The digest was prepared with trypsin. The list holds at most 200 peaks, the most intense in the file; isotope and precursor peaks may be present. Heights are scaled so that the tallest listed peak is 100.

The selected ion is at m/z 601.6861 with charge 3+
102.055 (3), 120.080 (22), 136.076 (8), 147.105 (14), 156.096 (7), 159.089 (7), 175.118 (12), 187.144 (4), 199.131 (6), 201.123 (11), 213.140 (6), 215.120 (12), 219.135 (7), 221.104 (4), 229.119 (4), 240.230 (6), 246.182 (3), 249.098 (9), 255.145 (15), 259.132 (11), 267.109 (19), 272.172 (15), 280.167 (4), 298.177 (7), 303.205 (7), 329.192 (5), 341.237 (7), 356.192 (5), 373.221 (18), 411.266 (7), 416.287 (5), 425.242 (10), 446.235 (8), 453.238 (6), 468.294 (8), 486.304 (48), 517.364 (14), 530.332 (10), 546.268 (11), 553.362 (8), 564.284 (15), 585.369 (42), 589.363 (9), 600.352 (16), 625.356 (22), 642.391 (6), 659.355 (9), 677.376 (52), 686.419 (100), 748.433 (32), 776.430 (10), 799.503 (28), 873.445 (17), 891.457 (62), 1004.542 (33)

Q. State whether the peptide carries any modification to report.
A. No, there is none to report.

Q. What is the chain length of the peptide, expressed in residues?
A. Residues: 16.

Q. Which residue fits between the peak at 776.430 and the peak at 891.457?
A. Spacing 115.027 -> aspartate (D), residue mass 115.027.

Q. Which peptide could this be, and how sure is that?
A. {"EHPSLLVDLLTVLTPR": "firm, 99%"}

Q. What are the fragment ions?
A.
  102.055 a1
  175.118 y1
  201.123 internal SL
  229.119 internal DL
  249.098 b2-H2O
  255.145 y2-NH3
  267.109 b2
  272.172 y2
  280.167 internal PSL-H2O
  298.177 internal PSL
  356.192 y3-NH3
  373.221 y3
  446.235 b8++
  468.294 y4-H2O
  486.304 y4
  546.268 b5-H2O
  585.369 y5
  625.356 internal PSLLVD
  659.355 b6-H2O
  686.419 y6
  748.433 a7
  776.430 b7
  799.503 y7
  873.445 b8-H2O
  891.457 b8
  1004.542 b9

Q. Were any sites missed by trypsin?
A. No missed cleavages.